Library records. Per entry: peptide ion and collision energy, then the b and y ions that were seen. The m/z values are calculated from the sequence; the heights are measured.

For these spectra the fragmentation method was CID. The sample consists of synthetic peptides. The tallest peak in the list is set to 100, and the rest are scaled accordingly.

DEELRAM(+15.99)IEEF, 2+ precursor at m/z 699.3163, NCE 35
1282.598=1 (y10)
1232.546=9 (b10)
1153.556=2 (y9)
1103.504=31 (b9)
1024.513=3 (y8)
974.461=32 (b8)
911.429=7 (y7)
861.377=19 (b7)
755.328=6 (y6)
714.342=5 (b6)
684.291=3 (y5)
643.305=12 (b5)
641.803=1 (y10(2+))
616.777=100 (b10(2+))
577.282=3 (y9(2+))
552.255=13 (b9(2+))
537.255=7 (y4)
487.734=3 (b8(2+))
487.203=3 (b4)
456.218=1 (y7(2+))
431.192=1 (b7(2+))
424.171=6 (y3)
374.119=3 (b3)
322.156=1 (b5(2+))
295.129=5 (y2)
245.077=2 (b2)

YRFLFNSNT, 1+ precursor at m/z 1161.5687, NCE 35
1042.510=100 (b8)
998.505=7 (y8)
928.468=13 (b7)
842.404=10 (y7)
841.436=25 (b6)
727.393=9 (b5)
695.336=2 (y6)
582.252=4 (y5)
580.324=6 (b4)
467.240=6 (b3)
435.183=1 (y4)

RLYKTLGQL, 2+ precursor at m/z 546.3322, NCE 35
960.562=4 (b8)
935.556=11 (y8)
832.504=62 (b7)
822.472=11 (y7)
775.482=100 (b6)
662.398=26 (b5)
659.409=11 (y6)
561.351=78 (b4)
531.314=14 (y5)
480.785=76 (b8(2+))
468.282=3 (y8(2+))
433.256=78 (b3)
430.266=15 (y4)
416.756=4 (b7(2+))
388.245=1 (b6(2+))
331.703=1 (b5(2+))
317.182=19 (y3)
281.179=1 (b4(2+))
270.192=23 (b2)
260.160=14 (y2)

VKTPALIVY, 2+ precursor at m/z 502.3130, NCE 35
904.550=2 (y8)
822.545=96 (b8)
776.455=33 (y7)
723.476=99 (b7)
675.408=13 (y6)
610.392=32 (b6)
578.355=1 (y5)
507.318=1 (y4)
497.308=1 (b5)
426.271=1 (b4)
411.776=100 (b8(2+))
394.234=22 (y3)
362.242=14 (b7(2+))
329.218=10 (b3)
305.700=1 (b6(2+))
281.150=65 (y2)
249.158=1 (b5(2+))
228.171=17 (b2)
182.081=45 (y1)